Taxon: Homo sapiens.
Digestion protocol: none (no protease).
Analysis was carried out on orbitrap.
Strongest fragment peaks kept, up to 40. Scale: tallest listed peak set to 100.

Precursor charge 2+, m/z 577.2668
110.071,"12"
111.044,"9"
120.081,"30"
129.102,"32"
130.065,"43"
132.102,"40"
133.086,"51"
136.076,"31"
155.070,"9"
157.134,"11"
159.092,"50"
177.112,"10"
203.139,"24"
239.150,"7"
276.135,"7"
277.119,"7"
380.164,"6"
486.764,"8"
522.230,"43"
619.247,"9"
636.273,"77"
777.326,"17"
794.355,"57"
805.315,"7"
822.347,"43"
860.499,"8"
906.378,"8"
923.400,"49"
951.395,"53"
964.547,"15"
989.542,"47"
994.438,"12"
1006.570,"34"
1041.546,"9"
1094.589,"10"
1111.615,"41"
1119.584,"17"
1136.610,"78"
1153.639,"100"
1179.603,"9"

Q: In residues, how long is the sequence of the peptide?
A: It contains 9 residues.

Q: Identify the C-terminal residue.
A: L/I, that is, leucine or isoleucine.

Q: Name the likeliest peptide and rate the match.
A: {"RYSDNWEAI": 0.99}

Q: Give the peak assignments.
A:
636.273 b5+
794.355 a6+
951.395 b7+
159.092 imm W
923.400 a7+
522.230 b4+
822.347 b6+
132.102 y1+
136.076 imm Y
203.139 y2+
619.247 b5-NH3+

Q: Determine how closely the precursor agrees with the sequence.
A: Referenced to the computed m/z of 577.2673, the error is -0.8 ppm.